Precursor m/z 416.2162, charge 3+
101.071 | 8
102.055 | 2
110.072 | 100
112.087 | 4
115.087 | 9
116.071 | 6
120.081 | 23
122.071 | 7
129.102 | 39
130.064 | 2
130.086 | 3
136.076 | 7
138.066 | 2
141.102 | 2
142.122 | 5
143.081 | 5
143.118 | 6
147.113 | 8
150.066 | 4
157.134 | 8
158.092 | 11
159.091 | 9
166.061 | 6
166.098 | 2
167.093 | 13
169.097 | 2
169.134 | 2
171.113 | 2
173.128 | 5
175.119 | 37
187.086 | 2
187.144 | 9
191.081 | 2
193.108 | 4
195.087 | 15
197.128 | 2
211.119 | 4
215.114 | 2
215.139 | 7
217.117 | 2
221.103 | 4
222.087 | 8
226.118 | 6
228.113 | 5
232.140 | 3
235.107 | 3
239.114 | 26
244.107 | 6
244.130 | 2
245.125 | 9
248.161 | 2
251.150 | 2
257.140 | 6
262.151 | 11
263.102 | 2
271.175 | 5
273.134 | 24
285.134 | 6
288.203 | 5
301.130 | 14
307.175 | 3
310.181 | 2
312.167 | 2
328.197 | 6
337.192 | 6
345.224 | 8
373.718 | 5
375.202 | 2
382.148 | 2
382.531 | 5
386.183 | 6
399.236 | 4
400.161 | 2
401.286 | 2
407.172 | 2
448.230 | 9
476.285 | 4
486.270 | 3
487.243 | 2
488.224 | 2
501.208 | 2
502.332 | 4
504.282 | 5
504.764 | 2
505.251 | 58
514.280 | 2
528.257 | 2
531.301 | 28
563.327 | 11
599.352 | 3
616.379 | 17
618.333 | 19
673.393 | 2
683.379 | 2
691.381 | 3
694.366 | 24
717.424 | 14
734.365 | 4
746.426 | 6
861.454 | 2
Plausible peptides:
  THFDKLGWSR - very high
PTMs: none
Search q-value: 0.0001
Protein match: Sulfate adenylyltransferase (cys-11, Q7SE75)
Protein positions: 183-192
Stretches of unproven order: none
Labelled peaks:
ion	m/z
Imm-H	110.072
y4	505.251
y1	175.119
b2	239.114
Imm-F	120.081
y5	618.333
y2	262.151
y1-NH3	158.092
y3	448.230
y2-NH3	245.125
Imm-W	159.091
LG-CO internal	143.118
GW internal	244.107
HF internal	285.134
b3	386.183
y6	746.426
HF-CO internal	257.140
y9 3+	382.531
FDKL internal	504.282
y6 2+	373.718
a2	211.119
Imm-R-NH3	112.087
b2-H2O	221.103
FD-CO internal	235.107
y4-NH3	488.224
y4-H2O	487.243
LG internal	171.113
HFD internal	400.161
FD internal	263.102
DK internal	244.130
y8 2+	504.764
b4	501.208
y7	861.454
b9-NH3 2+	528.257

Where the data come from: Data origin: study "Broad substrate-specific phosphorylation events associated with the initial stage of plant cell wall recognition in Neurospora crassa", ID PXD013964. Material from Neurospora crassa was analysed. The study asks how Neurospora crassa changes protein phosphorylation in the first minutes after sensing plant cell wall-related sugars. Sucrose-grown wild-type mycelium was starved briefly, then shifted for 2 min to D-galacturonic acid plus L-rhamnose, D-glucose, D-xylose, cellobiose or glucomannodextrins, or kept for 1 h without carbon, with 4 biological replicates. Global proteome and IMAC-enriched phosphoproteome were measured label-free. Sample conditions: strain: FGSC 2489; genotype: wild type; medium: Vogel's salts, pre-grown on 2% sucrose; treatment: glucomannodextrins; dose: 2 mM; time: 2 minute. Protease used: trypsin. Instrument of acquisition: Q Exactive.